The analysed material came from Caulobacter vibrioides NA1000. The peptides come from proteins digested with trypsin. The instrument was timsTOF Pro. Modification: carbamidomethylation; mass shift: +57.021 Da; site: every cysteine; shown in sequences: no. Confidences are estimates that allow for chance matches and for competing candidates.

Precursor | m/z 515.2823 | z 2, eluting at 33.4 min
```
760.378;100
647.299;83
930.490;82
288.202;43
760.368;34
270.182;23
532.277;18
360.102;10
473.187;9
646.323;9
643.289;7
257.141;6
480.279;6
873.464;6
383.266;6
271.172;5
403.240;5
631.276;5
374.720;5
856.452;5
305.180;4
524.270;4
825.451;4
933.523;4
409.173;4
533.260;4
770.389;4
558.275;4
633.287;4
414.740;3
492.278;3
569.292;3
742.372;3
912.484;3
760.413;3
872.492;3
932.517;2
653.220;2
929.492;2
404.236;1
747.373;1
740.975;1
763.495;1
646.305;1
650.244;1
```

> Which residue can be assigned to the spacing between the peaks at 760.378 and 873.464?
The match is leucine or isoleucine (L/I): gap 113.086, residue mass 113.084.

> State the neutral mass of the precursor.
1028.550 Da, found by subtracting 1.00728 from the m/z and multiplying the difference by 2.

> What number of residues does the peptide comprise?
Residues: 9.

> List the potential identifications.
VGLIN[Deamidated]EDIR
Confidence: 98%

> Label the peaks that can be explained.
270.182: b3 | 271.172: y2-NH3 | 288.202: y2 | 360.102: internal N[Deamidated]ED | 383.266: b4 | 473.187: internal IN[Deamidated]ED | 480.279: b5-H2O | 532.277: y4 | 647.299: y5 | 742.372: b7 | 760.378: y6 | 856.452: y7-NH3 | 873.464: y7 | 912.484: y8-H2O | 930.490: y8

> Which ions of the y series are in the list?
y2, y4, y5, y6, y7 and y8.